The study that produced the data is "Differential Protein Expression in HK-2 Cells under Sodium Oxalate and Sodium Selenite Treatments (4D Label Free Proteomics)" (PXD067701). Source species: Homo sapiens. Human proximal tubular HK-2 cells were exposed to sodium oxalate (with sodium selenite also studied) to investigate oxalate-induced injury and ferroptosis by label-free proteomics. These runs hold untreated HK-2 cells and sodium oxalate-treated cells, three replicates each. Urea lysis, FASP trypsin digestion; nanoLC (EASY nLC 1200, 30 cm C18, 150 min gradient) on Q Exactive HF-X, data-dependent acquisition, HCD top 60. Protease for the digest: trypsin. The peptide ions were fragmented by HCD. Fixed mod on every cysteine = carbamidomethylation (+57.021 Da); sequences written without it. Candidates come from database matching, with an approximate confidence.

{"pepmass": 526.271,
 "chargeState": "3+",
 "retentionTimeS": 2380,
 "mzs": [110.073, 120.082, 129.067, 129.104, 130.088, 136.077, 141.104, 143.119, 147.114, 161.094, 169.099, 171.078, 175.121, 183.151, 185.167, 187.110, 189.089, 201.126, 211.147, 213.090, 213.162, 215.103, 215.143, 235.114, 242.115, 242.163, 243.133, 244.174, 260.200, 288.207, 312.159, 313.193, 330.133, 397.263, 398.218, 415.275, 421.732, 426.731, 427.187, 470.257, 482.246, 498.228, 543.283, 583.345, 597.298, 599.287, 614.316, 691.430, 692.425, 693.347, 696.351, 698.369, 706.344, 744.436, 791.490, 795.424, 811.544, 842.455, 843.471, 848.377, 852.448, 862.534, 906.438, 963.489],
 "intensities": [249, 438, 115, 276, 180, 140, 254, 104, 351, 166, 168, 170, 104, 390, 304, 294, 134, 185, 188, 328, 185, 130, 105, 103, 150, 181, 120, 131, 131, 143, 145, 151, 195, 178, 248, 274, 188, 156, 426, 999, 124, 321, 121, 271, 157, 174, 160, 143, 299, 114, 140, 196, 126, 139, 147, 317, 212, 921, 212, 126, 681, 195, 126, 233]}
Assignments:
mz,ion
147.114,y1 +K
260.200,y2 +L
397.263,y3 +H
583.345,y4 +W
698.369,y5 +D
795.424,y6 +P
398.218,y6²⁺
852.448,y7 +G
426.731,y7²⁺
169.099,b2 +AP
498.228,b5 +DVD
597.298,b6 +V
129.104,y1-H2O
130.088,y1-NH3
963.489,y8-NH3
482.246,y8-NH3²⁺
696.351,y12-NH3²⁺
141.104,a2
312.159,int. PDV
330.133,int. DVD
427.187,int. PDVD
110.073,H immonium
Candidates, best first:
  APDVDVQGPDWHLK 0.99
Modified residues: none | Theoretical neutral mass: 1575.7682 Da | Share of listed intensity explained: 37% | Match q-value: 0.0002 | Organism: Homo sapiens | Observed mass: 1575.791 Da | Cleavage: one end was not made by the enzyme